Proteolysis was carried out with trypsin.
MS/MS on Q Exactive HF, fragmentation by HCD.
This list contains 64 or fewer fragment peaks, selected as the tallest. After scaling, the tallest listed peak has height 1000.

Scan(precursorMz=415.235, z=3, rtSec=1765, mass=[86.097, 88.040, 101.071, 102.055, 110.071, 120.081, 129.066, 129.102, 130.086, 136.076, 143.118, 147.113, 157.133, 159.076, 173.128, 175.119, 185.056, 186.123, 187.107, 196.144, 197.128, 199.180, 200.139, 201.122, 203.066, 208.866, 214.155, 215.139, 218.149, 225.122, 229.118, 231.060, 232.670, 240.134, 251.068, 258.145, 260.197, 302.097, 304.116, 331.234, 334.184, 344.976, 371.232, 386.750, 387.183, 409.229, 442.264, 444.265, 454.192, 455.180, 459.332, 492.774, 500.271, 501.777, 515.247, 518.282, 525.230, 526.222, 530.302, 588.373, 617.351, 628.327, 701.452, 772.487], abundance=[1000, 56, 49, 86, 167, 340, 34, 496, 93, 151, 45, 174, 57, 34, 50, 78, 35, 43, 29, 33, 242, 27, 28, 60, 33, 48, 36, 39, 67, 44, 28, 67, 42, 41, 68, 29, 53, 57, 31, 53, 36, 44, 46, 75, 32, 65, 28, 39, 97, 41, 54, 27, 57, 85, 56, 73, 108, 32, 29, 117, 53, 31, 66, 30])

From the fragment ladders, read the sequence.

For precursor m/z 415.235 and charge 3+: neutral mass 1242.683 Da.

In the y series, reading runs from the C-terminus and begins at water plus a proton (19.018):
y1 147.113: +128.095 = K
y2 218.149: +71.036 = A
y3 331.234: +113.085 = L/I
y4 459.332: +128.098 = K
y5 588.373: +129.041 = E
y6 701.452: +113.079 = L/I
y7 772.487: +71.035 = A
From the end of the y ladder to the whole peptide (MH+): 471.20 = residues left unassigned

From these steps alone: {471.20}ALEKLAK. I and L are not distinguished.

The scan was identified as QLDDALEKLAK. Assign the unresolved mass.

Gap 471.20 -> QLDD (471.197)
Whole peptide: calculated 1242.682 Da, measured 1242.683.

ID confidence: confident
Annotated peaks: 86.10 is L/I immonium, 88.04 is D immonium, 101.07 is a1, 102.06 is E immonium, 129.10 is y1-H2O, 130.09 is y1-NH3, 147.11 is y1, 200.14 is y2-H2O, 201.12 is y2-NH3, 203.07 is int. DD-CO, 214.16 is a2, 218.15 is y2, 225.12 is b2-NH3, 229.12 is int. LD, 231.06 is int. DD, 240.13 is int. EK-H2O, 258.15 is int. EK, 302.10 is int. DDA, 331.23 is y3, 386.75 is y7(2+), 409.23 is p-H2O(3+), 442.26 is int. ALEK, 444.27 is y8(2+), 454.19 is b4-H2O, 455.18 is b4-NH3, 459.33 is y4, 492.77 is y9-H2O(2+), 501.78 is y9(2+), 525.23 is b5-H2O, 588.37 is y5, 701.45 is y6, 772.49 is y7